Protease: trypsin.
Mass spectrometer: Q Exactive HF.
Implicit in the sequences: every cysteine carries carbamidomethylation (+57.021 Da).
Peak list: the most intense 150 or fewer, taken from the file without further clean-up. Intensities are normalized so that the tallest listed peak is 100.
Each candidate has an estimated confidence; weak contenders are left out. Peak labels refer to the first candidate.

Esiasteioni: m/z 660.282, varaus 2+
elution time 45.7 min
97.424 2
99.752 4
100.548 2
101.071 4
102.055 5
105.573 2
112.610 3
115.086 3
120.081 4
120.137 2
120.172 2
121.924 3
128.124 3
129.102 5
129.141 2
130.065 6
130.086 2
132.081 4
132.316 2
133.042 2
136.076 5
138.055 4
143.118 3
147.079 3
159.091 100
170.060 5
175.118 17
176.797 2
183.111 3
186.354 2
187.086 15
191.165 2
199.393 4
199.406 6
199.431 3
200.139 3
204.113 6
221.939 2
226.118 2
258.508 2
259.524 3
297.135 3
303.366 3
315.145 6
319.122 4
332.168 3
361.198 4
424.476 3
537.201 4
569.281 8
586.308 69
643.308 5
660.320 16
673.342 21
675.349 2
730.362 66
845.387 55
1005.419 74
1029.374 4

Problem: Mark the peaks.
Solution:
y1 175.12
y2 361.20
y4 586.31
y5 673.34
y6 730.36
y7 845.39
y8 1005.42
b3 315.15
y4-NH3 569.28
b3-H2O 297.14
a2 101.07
internal PQ 226.12
imm C(cam) 133.04
imm W 159.09

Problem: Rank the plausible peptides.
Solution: GAWCDGSPQWR
Confidence: 99%

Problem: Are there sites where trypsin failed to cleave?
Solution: No, none.